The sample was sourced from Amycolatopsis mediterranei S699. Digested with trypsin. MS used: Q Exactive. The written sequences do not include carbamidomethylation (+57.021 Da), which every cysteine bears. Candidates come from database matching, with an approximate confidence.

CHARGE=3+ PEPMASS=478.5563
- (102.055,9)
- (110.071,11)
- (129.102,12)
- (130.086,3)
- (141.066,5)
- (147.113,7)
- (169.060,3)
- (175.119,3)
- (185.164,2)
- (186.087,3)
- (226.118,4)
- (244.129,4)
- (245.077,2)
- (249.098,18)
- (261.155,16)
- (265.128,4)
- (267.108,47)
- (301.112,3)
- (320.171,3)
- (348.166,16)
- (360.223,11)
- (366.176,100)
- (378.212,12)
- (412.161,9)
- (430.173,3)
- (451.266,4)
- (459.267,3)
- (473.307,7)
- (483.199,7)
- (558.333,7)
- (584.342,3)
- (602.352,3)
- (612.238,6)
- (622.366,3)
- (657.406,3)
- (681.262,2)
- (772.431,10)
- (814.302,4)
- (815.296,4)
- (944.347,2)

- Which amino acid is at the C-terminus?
  That is lysine (K).

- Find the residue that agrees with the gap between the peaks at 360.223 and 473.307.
  Between the peaks lies a gap of 113.084, matching leucine or isoleucine (L/I), for which the residue mass is 113.084.

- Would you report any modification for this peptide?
  No.

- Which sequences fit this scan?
  EYHAESDELVNK
P(correct): 85%
Competing matches: EHYAESDELVNK - 10%

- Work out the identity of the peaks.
  102.055 [a1], 110.071 [imm. H], 129.102 [y1-H2O], 130.086 [y1-NH3], 147.113 [y1], 244.129 [y2-NH3], 261.155 [y2], 360.223 [y3], 412.161 [b3-H2O], 430.173 [b3], 473.307 [y4], 483.199 [b4-H2O], 584.342 [y5-H2O], 602.352 [y5], 612.238 [b5-H2O], 814.302 [b7-H2O]

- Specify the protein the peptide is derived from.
  Triosephosphate isomerase (tpiA, A0A9R0U818), residues 105 to 116.